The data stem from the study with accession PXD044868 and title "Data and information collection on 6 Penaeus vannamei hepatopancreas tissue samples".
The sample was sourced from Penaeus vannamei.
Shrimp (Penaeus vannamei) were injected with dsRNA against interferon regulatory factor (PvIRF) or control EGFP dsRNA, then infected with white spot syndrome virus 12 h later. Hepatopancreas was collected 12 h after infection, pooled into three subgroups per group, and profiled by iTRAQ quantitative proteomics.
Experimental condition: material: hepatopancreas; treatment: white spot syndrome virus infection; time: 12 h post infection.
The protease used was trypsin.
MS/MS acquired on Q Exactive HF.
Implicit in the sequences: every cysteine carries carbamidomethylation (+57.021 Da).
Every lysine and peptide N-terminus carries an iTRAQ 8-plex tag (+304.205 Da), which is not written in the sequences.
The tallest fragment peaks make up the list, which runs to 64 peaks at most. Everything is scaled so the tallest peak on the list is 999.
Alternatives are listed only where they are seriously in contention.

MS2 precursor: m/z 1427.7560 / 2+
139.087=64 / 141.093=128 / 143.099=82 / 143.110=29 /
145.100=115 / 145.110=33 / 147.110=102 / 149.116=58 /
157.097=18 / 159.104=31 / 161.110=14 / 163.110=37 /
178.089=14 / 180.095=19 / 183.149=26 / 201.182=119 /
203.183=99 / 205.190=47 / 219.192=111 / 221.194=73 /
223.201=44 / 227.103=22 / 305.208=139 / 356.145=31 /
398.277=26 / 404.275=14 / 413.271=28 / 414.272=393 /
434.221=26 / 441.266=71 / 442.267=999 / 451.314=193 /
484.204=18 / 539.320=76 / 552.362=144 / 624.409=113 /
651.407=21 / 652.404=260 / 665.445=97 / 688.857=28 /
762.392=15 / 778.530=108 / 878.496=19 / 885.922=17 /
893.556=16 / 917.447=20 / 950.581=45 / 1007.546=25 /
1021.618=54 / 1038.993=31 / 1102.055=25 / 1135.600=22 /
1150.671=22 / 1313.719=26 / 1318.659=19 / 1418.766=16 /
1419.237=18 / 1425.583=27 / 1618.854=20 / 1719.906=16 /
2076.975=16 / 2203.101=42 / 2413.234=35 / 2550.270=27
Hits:
#1 HPIPEEGATGTFYEAGDILTK (prob. 0.99)
Cleavages seen: 16 of 20 | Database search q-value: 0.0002 | Source protein: Peptidase M13 N-terminal domain-containing protein (C7M84_011757, A0A423T0G7) | Position in protein: 364-384 | Neutral mass: 2853.497 Da
Ions assigned:
227.103 → int(PE)
356.145 → int(PEE)
414.272 → a1
442.267 → b1
451.314 → y1
484.204 → int(PEEGA)
539.320 → b2
552.362 → y2
624.409 → a3
652.404 → b3
665.445 → y3
688.857 → b11-H2O++
762.392 → b12-H2O++
778.530 → y4
878.496 → b5
893.556 → y5
917.447 → b14++
950.581 → y6
1007.546 → b6
1021.618 → y7
1038.993 → b17++
1102.055 → y18++
1135.600 → b8
1150.671 → y8
1313.719 → y9
1418.766 → prec-H2O++
1419.237 → prec-NH3++
1618.854 → y12
1719.906 → y13
2076.975 → b17
2203.101 → y18
2413.234 → y20